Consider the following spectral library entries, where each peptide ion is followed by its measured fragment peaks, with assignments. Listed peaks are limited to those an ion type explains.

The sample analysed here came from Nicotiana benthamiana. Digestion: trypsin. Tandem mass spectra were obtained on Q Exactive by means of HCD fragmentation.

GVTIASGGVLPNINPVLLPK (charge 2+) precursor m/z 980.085
1. (169.133, 26) int. PV-CO
2. (197.128, 19) int. PV
3. (200.139, 15) int. NI-CO
4. (228.133, 16) int. NI
5. (240.134, 21) b3-H2O
6. (244.165, 42) y2
7. (258.144, 26) b3
8. (353.217, 16) b4-H2O
9. (357.249, 14) y3
10. (439.232, 15) int. PNIN
11. (643.335, 14) b8
12. (666.453, 22) y6
13. (724.395, 15) b9-H2O
14. (1104.676, 100) y10
15. (1217.762, 46) y11
16. (1517.902, 31) y15
17. (1588.958, 19) y16
P(correct): 0.99

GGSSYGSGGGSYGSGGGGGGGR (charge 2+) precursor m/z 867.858
1. (175.119, 14) y1
2. (271.105, 19) b4-H2O
3. (346.184, 13) y4
4. (517.249, 14) y7
5. (574.271, 20) y8
6. (661.303, 19) y9
7. (718.323, 67) y10
8. (881.395, 36) y11
9. (968.427, 28) y12
10. (1025.444, 33) y13
11. (1082.467, 30) y14
12. (1139.486, 75) y15
13. (1226.527, 44) y16
14. (1283.532, 100) y17
15. (1446.607, 17) y18
P(correct): 0.99

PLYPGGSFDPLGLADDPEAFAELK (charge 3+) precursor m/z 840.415
1. (171.112, 9) int. LG
2. (183.149, 25) a2
3. (187.071, 6) int. AD
4. (211.144, 36) b2
5. (227.103, 10) int. PE
6. (242.149, 6) int. GLA
7. (260.196, 18) y2
8. (268.165, 18) int. PLG
9. (298.140, 9) int. PEA
10. (371.229, 7) y3-H2O
11. (374.206, 26) b3
12. (452.741, 21) y8(2+)
13. (460.276, 20) y4
14. (516.243, 30) int. PEAFA
15. (561.228, 53) int. PGGSFD
16. (607.345, 17) y5
17. (672.336, 8) b7
18. (678.383, 16) y6
19. (807.420, 7) y7
20. (904.474, 100) y8
21. (916.416, 10) b9-H2O
22. (934.428, 82) b9
23. (1019.506, 37) y9
24. (1134.528, 65) y10
25. (1144.561, 11) b11
26. (1173.596, 7) a12
27. (1183.578, 8) b12-H2O
28. (1201.588, 63) b12
29. (1205.568, 58) y11
30. (1318.647, 9) y12
31. (1375.666, 35) y13
32. (1615.749, 6) b16
P(correct): 0.99

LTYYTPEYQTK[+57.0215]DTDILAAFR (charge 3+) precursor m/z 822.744
1. (175.119, 12) y1
2. (187.144, 20) a2
3. (197.128, 11) b2-H2O
4. (215.139, 18) b2
5. (227.102, 9) int. PE
6. (237.123, 13) int. TY-CO
7. (265.117, 14) int. TY
8. (299.138, 18) int. YY-CO
9. (327.133, 10) int. YY
10. (360.190, 21) b3-H2O
11. (428.181, 9) int. TYY
12. (464.261, 8) y4
13. (577.346, 8) y5
14. (690.430, 14) y6
15. (799.912, 16) y13(2+)
16. (904.448, 11) y15-NH3(2+)
17. (906.504, 9) y8
18. (912.958, 100) y15(2+)
19. (963.482, 43) y16(2+)
20. (1021.530, 21) y9
21. (1045.013, 12) y17(2+)
22. (1126.539, 12) y18(2+)
23. (1206.643, 14) y10
24. (1307.691, 21) y11
P(correct): 0.90